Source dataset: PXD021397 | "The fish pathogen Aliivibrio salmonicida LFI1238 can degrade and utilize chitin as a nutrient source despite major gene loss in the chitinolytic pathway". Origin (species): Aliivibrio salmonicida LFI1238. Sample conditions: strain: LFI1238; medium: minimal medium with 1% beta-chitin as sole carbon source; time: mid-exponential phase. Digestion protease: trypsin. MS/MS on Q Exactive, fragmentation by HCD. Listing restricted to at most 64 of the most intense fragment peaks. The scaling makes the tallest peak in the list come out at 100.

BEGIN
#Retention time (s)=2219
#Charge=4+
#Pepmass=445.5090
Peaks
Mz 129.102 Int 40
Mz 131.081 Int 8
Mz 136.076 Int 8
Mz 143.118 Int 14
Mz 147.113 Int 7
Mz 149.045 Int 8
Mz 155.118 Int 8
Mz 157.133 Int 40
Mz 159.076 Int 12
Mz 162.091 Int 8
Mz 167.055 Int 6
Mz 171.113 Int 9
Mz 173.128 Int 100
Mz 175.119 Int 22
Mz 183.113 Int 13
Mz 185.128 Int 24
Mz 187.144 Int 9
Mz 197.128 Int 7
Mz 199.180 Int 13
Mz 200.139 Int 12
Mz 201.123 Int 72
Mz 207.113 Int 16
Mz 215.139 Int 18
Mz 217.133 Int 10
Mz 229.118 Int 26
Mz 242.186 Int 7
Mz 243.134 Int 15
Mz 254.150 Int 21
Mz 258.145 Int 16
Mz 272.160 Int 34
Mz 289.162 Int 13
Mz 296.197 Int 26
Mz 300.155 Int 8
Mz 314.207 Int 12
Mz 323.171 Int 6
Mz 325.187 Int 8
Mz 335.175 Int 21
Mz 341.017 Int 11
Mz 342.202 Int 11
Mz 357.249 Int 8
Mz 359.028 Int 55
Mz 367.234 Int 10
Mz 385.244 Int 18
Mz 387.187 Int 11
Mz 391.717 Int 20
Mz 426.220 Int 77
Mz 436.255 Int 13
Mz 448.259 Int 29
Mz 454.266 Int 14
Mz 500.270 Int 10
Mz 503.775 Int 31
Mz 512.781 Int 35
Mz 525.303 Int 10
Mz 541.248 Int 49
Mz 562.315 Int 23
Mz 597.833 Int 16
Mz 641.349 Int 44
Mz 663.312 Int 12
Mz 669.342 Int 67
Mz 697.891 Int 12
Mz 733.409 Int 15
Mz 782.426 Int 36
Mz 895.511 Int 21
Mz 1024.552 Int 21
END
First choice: LSLAISAVELIKDHNR, 99%
Modifications: none; Molecular formula: C78H135N23O24; Calculated monoisotopic mass: 1778.0050 Da; Mass error: +1.0 ppm; Share of listed intensity explained: 79%; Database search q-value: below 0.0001; Observed mass: 1778.007 Da
Peak annotations: 175.119 [y1], 289.162 [y2], 426.220 [y3], 541.248 [y4], 669.342 [y5], 335.175 [y5^2+], 782.426 [y6], 391.717 [y6^2+], 895.511 [y7], 448.259 [y7^2+], 1024.552 [y8], 512.781 [y8^2+], 562.315 [y9^2+], 597.833 [y10^2+], 641.349 [y11^2+], 697.891 [y12^2+], 733.409 [y13^2+], 201.123 [b2], 314.207 [b3], 385.244 [b4], 503.775 [y8-H2O^2+], 183.113 [b2-H2O], 296.197 [b3-H2O], 367.234 [b4-H2O], 173.128 [a2], 357.249 [a4], 131.081 [SA-CO internal], 143.118 [AV-CO internal], 157.133 [LA-CO internal], 159.076 [SA internal], 171.113 [AV internal], 185.128 [LA internal], 215.139 [EL-CO internal], 229.118 [VE internal], 242.186 [IK internal], 243.134 [EL internal], 254.150 [SLA-H2O internal], 258.145 [SAV internal], 272.160 [SLA internal], 300.155 [AVE internal], 342.202 [VEL internal], 387.187 [SAVE internal]